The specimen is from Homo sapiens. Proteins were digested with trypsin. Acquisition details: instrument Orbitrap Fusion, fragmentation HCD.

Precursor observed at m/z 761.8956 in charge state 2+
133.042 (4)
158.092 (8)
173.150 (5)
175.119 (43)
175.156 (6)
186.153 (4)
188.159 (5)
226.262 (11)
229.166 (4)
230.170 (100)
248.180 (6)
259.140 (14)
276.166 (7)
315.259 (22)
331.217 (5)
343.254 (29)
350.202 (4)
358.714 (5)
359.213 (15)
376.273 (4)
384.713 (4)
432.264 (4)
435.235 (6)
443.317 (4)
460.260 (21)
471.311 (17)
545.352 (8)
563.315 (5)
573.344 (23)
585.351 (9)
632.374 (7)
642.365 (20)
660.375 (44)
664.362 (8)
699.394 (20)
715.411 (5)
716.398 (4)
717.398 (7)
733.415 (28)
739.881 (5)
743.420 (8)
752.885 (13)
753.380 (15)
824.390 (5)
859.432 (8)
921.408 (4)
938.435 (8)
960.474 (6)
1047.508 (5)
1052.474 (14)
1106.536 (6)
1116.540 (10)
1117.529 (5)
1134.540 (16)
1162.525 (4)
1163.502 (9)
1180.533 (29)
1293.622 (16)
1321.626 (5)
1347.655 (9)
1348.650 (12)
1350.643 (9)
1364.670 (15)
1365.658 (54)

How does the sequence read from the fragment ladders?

Precursor neutral mass is 1521.777 Da (m/z 761.8956, charge state 2+).

y ladder, read from the C-terminal end, beginning with water plus a proton (19.018):
y1 175.119: +156.101 = R
y2 276.166: +101.047 = T
y? 563.315: +287.149 = a mass that would fit M + R
y? 664.362: +101.047 = T
y? 824.390: +160.028 = C(+57.02)
y? 938.435: +114.045 = N
y? 1052.474: +114.039 = N
y? 1180.533: +128.059 = Q
From the end of the y ladder to the whole peptide (MH+): 342.25 = L/I with the terminal +229.16

b series from the N-terminal end, starting value H+ (1.007):
b1 343.254: +342.247 = L/I with the terminal +229.16
b2 471.311: +128.057 = Q
b3 585.351: +114.040 = N
b4 699.394: +114.043 = N
b5 859.432: +160.038 = C(+57.02)
b6 960.474: +101.042 = T
b7 1047.508: +87.034 = S
b8 1134.540: +87.032 = S
Beyond the last b ion, up to the whole peptide (MH+, less water): 370.23 = an unassigned stretch

From b 1134.540, y 276.166 and the neutral mass: 113.09 = L/I

It matches (+229.16)-LQNNC(+57.02)TSSITR, which is 1521.777 Da by calculation. The mass differences alone cannot distinguish L from I.

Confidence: near certain, 99%
Labelled peaks: 175.119 -> y(1), 276.166 -> y(2), 563.315 -> y(5), 664.362 -> y(6), 824.390 -> y(7), 938.435 -> y(8), 1052.474 -> y(9), 1180.533 -> y(10), 343.254 -> b(1), 471.311 -> b(2), 585.351 -> b(3), 699.394 -> b(4), 859.432 -> b(5), 960.474 -> b(6), 1047.508 -> b(7), 1134.540 -> b(8), 158.092 -> y(1)-NH3, 259.140 -> y(2)-NH3, 921.408 -> y(8)-NH3, 1162.525 -> y(10)-H2O, 1163.502 -> y(10)-NH3, 1116.540 -> b(8)-H2O, 315.259 -> a(1), 443.317 -> a(2), 1106.536 -> a(8), 752.885 -> prec-H2O²⁺, 753.380 -> prec-NH3²⁺, 133.042 -> C(cam) immonium, 230.170 -> intact tag